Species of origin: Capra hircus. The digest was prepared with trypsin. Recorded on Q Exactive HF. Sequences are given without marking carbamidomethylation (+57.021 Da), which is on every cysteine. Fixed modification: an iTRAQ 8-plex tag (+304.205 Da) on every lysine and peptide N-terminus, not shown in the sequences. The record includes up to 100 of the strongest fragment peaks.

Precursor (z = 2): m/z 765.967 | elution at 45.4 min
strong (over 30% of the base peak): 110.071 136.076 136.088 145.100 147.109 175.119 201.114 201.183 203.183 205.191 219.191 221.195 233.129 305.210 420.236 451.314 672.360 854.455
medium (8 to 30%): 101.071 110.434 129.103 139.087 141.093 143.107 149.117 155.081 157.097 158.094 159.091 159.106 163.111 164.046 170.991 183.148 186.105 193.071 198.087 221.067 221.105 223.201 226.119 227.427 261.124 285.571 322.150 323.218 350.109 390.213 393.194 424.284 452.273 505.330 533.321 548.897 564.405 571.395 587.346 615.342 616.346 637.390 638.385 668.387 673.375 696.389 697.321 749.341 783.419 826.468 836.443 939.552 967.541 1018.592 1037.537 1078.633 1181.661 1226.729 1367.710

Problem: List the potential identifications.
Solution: DLYSALIK (0.99)

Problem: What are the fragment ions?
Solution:
- imm(Y), 136.076
- intact tag, 305.210
- b1, 420.236
- y1, 451.314
- a2, 505.330
- b2, 533.321
- y2, 564.405
- a3, 668.387
- b3, 696.389
- b4, 783.419
- b5-18, 836.443
- b5, 854.455
- b6, 967.541

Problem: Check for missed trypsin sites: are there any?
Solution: No missed sites.

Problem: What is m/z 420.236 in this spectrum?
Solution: The peak at m/z 420.236 comes from b1, that is, the first residue (D), charge 1+.

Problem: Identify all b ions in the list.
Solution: b1, b2, b3, b4, b5 and b6.

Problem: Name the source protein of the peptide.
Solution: CAAX prenyl protease (ZMPSTE24, A0A452EKZ5), residues 430 to 437.